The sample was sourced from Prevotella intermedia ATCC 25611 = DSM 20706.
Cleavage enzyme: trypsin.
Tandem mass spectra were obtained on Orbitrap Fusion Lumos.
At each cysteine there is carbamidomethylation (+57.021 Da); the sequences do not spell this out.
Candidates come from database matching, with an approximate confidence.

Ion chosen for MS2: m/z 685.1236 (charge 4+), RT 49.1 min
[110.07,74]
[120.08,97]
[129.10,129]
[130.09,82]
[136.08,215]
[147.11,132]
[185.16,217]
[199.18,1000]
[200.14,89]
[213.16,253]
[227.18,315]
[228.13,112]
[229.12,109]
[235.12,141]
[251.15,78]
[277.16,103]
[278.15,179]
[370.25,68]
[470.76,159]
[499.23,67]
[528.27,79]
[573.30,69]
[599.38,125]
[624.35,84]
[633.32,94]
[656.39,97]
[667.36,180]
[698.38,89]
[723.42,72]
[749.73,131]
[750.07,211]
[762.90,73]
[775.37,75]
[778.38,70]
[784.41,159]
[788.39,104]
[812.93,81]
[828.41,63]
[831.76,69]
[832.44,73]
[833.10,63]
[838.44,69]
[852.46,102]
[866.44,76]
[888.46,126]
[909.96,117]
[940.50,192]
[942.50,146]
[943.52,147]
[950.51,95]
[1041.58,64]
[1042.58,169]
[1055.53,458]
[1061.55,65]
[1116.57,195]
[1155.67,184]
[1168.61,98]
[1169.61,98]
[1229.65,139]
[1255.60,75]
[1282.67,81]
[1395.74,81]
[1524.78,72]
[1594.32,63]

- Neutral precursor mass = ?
  Neutral mass: 2736.465 Da; formula: (m/z − 1.00728) × 4.

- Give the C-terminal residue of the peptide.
  That is lysine (K).

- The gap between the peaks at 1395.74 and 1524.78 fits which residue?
  They sit 129.04 apart, and that matches glutamate (E) (residue mass 129.04).

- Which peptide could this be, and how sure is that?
  LIYTPHIYLVELNIDGVNHAAIMK
Assignment confidence: 0.99

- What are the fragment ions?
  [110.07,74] [H immonium]
[120.08,97] [none]
[129.10,129] [y1-H2O]
[130.09,82] [y1-NH3]
[136.08,215] [Y immonium]
[147.11,132] [y1]
[185.16,217] [internal LV-CO]
[199.18,1000] [a2]
[200.14,89] [internal LN-CO]
[213.16,253] [internal LV]
[227.18,315] [b2]
[228.13,112] [internal LN]
[229.12,109] [internal VE]
[235.12,141] [internal PH]
[251.15,78] [internal HI]
[277.16,103] [internal IY]
[278.15,179] [y2]
[370.25,68] [none]
[470.76,159] [y9++]
[499.23,67] [internal YTPH]
[528.27,79] [y10++]
[573.30,69] [none]
[599.38,125] [none]
[624.35,84] [internal PHIYL]
[633.32,94] [y12-NH3++]
[656.39,97] [none]
[667.36,180] [none]
[698.38,89] [y13++]
[723.42,72] [internal PHIYLV]
[749.73,131] [y20+++]
[750.07,211] [y20+++ M+1]
[762.90,73] [y14++]
[775.37,75] [none]
[778.38,70] [none]
[784.41,159] [y7]
[788.39,104] [none]
[812.93,81] [none]
[828.41,63] [none]
[831.76,69] [none]
[832.44,73] [none]
[833.10,63] [none]
[838.44,69] [none]
[852.46,102] [none]
[866.44,76] [none]
[888.46,126] [none]
[909.96,117] [none]
[940.50,192] [y9]
[942.50,146] [none]
[943.52,147] [none]
[950.51,95] [y17++]
[1041.58,64] [none]
[1042.58,169] [none]
[1055.53,458] [y10]
[1061.55,65] [none]
[1116.57,195] [none]
[1155.67,184] [none]
[1168.61,98] [y11]
[1169.61,98] [y11 M+1]
[1229.65,139] [none]
[1255.60,75] [none]
[1282.67,81] [y12]
[1395.74,81] [y13]
[1524.78,72] [y14]
[1594.32,63] [none]

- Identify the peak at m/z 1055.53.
  What appears at m/z 1055.53 is y10, namely the last 10 residues (DGVNHAAIMK), charge 1+.